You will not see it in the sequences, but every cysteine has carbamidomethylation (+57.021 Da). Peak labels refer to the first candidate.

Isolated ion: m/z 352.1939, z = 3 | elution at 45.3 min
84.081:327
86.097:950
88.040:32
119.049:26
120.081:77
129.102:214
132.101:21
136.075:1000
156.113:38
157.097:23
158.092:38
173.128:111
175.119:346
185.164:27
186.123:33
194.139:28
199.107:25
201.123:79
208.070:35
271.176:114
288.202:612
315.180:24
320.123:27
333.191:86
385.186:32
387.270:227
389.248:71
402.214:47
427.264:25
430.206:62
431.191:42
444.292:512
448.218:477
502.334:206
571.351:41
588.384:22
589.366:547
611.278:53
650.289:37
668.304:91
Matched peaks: 175.12 is y1 | 288.20 is y2 | 387.27 is y3 | 194.14 is y3²⁺ | 444.29 is y4 | 186.12 is b2 | 333.19 is b3 | 448.22 is b4 | 611.28 is b5 | 668.30 is b6 | 158.09 is y1-NH3 | 271.18 is y2-NH3 | 427.26 is y4-NH3 | 315.18 is b3-H2O | 430.21 is b4-H2O | 431.19 is b4-NH3 | 650.29 is b6-H2O | 129.10 is internal GV-CO | 157.10 is internal GV | 320.12 is internal GFD | 84.08 is Imm-K-NH3 | 86.10 is Imm-L/I | 88.04 is Imm-D | 120.08 is Imm-F | 136.08 is Imm-Y
Rank 1: KGFDYGVIR, probability 0.99
Modified residues: none
Chemical formula: C49H75N13O13
Calculated mass: 1053.5607 Da
Matched intensity: 80%
Cleavages seen: 7 of 8
Taxon: Amycolatopsis mediterranei

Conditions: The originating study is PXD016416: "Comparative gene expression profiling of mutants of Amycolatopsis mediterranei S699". Sample origin: Amycolatopsis mediterranei S699. Cells lysed in SDS/DTT buffer with heat-freeze cycles and bead beating, acetone/TCA precipitation, trypsin digestion (in-solution or in-gel), nanoLC C18 reversed-phase with data-dependent MS/MS on an Orbitrap. Cleaved with trypsin. Instrument = Q Exactive.